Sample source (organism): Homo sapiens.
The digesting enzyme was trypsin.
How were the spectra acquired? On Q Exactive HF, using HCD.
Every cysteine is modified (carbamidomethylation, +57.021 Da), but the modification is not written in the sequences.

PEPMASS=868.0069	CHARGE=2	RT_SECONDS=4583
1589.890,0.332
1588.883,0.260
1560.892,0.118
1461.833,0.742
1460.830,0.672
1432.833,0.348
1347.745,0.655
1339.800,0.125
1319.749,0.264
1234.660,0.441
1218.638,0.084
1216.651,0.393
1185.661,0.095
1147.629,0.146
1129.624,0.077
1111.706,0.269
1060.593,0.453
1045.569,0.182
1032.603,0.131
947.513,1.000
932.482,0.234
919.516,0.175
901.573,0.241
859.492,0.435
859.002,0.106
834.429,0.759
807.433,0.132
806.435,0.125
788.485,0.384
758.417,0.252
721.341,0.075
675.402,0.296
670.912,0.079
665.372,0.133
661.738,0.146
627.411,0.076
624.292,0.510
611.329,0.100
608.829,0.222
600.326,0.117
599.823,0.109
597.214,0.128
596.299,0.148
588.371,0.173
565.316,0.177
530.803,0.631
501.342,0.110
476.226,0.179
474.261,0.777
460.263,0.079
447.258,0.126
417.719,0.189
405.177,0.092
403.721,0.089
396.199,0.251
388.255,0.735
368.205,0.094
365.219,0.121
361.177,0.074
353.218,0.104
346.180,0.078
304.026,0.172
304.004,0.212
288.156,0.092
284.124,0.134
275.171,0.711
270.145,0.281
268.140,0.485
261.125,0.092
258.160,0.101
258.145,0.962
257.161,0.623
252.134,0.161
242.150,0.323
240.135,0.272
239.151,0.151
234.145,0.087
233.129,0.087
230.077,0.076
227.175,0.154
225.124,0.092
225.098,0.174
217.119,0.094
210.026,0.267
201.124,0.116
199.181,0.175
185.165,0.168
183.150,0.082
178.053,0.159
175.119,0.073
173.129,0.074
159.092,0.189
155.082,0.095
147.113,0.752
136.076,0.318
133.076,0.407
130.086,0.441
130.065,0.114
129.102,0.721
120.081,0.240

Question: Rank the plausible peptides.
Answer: {"(pyro)-QRQPMPIILSSLLQK": 0.90}

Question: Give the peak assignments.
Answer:
129.10 → y_1-H2O
130.09 → y_1-NH3
147.11 → y_1
173.13 → LS-CO internal
199.18 → II-CO internal
201.12 → LS internal
227.18 → II internal
242.15 → LQ internal
257.16 → y_2-H2O
258.15 → y_2-NH3
268.14 → b_2
270.15 → LSS-H2O internal
275.17 → y_2
288.16 → LSS internal
368.21 → a_3
388.26 → y_3
396.20 → b_3
417.72 → b_7++
474.26 → b_8++
476.23 → b_4-NH3
501.34 → y_4
530.80 → b_9++
565.32 → b_10-H2O++
588.37 → y_5
596.30 → a_5
608.83 → b_11-H2O++
624.29 → b_5
665.37 → b_12-H2O++
675.40 → y_6
721.34 → b_6
788.49 → y_7
806.44 → a_7
834.43 → b_7
859.00 → parent-H2O++
859.49 → parent-NH3++
901.57 → y_8
919.52 → a_8
947.51 → b_8
1032.60 → a_9
1060.59 → b_9
1111.71 → y_10
1129.62 → b_10-H2O
1147.63 → b_10
1216.65 → b_11-H2O
1234.66 → b_11
1319.75 → a_12
1339.80 → y_12
1347.75 → b_12
1432.83 → a_13
1460.83 → b_13
1461.83 → b_13 iso1
1560.89 → a_14
1588.88 → b_14
1589.89 → b_14 iso1